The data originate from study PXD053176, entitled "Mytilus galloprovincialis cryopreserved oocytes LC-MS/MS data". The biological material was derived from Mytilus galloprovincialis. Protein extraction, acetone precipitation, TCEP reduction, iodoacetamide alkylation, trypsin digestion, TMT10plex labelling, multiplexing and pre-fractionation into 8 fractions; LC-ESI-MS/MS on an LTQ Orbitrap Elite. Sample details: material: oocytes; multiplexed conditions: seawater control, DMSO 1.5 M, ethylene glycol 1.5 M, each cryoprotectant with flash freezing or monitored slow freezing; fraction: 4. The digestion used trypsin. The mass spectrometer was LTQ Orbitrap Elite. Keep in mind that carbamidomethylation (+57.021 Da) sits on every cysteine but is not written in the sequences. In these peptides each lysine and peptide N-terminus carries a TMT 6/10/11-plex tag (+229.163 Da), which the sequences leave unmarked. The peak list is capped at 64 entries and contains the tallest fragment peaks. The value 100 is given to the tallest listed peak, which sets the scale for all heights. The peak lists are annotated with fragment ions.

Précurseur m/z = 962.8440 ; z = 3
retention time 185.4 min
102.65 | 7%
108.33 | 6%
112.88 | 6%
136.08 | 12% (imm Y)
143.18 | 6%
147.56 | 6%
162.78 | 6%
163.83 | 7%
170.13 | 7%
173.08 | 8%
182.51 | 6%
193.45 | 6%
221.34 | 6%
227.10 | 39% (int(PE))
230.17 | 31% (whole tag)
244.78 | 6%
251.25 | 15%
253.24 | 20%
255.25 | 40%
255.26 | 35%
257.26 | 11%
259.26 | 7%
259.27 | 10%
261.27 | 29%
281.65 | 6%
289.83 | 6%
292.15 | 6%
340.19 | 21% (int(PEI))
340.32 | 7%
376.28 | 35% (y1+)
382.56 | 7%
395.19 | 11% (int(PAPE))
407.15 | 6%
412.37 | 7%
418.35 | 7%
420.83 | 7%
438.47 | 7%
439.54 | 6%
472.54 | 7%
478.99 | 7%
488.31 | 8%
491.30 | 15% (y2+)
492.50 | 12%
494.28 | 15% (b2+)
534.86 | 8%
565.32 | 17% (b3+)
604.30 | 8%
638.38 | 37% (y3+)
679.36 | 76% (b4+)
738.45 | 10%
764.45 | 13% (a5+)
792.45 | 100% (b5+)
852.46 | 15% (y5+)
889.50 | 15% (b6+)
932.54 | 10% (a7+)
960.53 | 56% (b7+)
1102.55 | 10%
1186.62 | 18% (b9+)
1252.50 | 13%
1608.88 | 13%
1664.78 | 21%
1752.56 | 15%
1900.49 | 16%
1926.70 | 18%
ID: YTANLPAPEIYEITTQDVFDK
How sure: 99%
Other candidates: none
PTMs: only the fixed ones
Precursor error: -0.1 ppm
Cleavages seen: 11 of 20
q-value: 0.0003
Species: Mytilus galloprovincialis
Observed mass: 2885.510 Da